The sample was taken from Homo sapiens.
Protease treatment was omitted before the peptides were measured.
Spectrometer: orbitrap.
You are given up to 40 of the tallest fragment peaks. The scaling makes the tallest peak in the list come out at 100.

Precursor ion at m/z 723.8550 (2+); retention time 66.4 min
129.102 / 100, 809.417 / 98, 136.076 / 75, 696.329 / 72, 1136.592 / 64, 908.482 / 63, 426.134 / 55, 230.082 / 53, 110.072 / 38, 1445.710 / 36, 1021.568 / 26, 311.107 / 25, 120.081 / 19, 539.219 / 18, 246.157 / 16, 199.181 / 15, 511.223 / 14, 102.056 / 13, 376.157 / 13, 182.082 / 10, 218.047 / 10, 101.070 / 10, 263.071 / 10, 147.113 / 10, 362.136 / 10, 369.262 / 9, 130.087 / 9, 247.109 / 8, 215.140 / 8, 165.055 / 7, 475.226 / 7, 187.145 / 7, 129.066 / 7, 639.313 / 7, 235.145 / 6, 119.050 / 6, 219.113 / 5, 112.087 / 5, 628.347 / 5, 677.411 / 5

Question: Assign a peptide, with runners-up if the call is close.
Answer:
- YM[+15.9949]DLVLGTRAEY (0.99)

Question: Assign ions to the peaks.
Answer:
| m/z | ion |
|---|---|
| 102.056 | imm. E |
| 112.087 | imm. R-NH3 |
| 136.076 | imm. Y |
| 182.082 | y1 |
| 247.109 | b2-CH4SO |
| 263.071 | internal M[+15.9949]D |
| 311.107 | b2 |
| 362.136 | b3-CH4SO |
| 376.157 | internal M[+15.9949]DL |
| 426.134 | b3 |
| 475.226 | internal M[+15.9949]DLV |
| 511.223 | a4 |
| 539.219 | b4 |
| 639.313 | y5 |
| 696.329 | y6 |
| 809.417 | y7 |
| 908.482 | y8 |
| 1021.568 | y9 |
| 1136.592 | b10 |

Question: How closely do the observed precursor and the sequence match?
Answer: Against the calculated m/z of 723.8503, the error is +6.5 ppm.

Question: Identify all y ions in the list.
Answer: y1, y5, y6, y7, y8 and y9.